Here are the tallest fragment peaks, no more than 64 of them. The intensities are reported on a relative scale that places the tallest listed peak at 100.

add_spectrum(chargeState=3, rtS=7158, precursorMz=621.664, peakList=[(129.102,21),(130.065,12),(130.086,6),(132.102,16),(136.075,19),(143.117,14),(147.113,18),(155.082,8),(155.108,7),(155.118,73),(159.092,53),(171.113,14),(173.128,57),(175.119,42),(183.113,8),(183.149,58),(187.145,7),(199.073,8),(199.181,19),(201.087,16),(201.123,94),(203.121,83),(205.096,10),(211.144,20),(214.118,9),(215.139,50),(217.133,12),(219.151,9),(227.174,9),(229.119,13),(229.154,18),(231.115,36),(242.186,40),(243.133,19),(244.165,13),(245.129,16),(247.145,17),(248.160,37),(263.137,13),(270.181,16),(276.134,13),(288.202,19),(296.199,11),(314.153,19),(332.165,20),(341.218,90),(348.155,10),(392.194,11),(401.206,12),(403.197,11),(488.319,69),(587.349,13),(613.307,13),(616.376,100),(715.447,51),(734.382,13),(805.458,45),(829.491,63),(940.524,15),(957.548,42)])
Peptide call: VMTVAEFQQNVQSILR 99%
Modifications: none
Calculated monoisotopic mass: 1861.9720 Da
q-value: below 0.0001
Protein: Apolipoprotein Bb, tandem duplicate 1 isoform X1 (apobb.1, A0A8M2B7H0)
Location: 3614-3629
Taxon: Danio rerio
Neutral mass: 1861.970 Da
Order not shown by the fragments: V1-M2, V4-Q8, S13-I14
Matched peaks: 175.119 y1, 203.121 a2, 231.115 b2, 288.202 y2, 314.153 b3-18, 332.165 b3, 348.155 internal-AEF, 401.206 internal-TVAE, 488.319 y4, 613.307 b6-18, 616.376 y5, 715.447 y6, 829.491 y7, 940.524 y8-17, 957.548 y8

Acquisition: Origin (species): Danio rerio. Experimental condition: material: whole larvae; time: 6 days post fertilization. Protein digestion was performed with trypsin. Spectrometer: Q Exactive.